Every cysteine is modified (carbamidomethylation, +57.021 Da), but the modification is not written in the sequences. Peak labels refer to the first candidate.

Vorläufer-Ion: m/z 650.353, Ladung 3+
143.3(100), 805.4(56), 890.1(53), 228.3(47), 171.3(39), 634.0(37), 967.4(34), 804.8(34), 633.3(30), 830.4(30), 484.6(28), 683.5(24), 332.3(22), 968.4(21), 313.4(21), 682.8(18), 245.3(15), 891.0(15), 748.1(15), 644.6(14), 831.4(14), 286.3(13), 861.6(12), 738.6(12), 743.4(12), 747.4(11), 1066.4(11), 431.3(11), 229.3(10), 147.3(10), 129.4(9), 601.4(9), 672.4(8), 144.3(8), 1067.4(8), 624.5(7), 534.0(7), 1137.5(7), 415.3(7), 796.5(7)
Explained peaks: a2 = 143.3; y19^2 = 890.1; b3 = 228.3; b2 or b4^2 = 171.3; y10 = 967.4; y17^2 = 804.8; y14^2 = 633.3; y9 = 830.4; y10^2 = 484.6; y3 = 332.3; y10 isotope = 968.4; y15^2 = 682.8; parent-H2O^3 = 644.6; y9 isotope = 831.4; y18^2 = 861.6; y16-H2O^2 = 738.6; y8 = 743.4; y16^2 = 747.4; y11 = 1066.4; y4 = 431.3; y1 = 147.3; y6 = 601.4; y7 = 672.4; y11 isotope = 1067.4; y14-H2O^2 = 624.5; y11^2 = 534.0; y12 = 1137.5
Leading candidate: GLGLDEVGAAVHSAAGLVGQK, 0.99
Modifications: none
Formula: C84H141N25O28
Calculated monoisotopic mass: 1948.0378 Da
Matched intensity: 72%
Bonds covered: 16 of 20
Species: Drosophila melanogaster
Order not shown by the fragments: G1-L2, G8-A9, G16-L17, G19-Q20

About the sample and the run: Species listed for the study: Drosophila melanogaster and Homo sapiens. Nuclear extracts, anti-FLAG agarose immunoprecipitation, S-Trap digestion with trypsin; nanoLC-MS/MS on C18 PepMap column, Orbitrap Fusion, positive mode top-speed DDA with ion-trap CID MS/MS, label free. The digesting enzyme was trypsin. Tandem mass spectra were obtained on Orbitrap Fusion. Expect fragment mass errors of up to 0.5 m/z.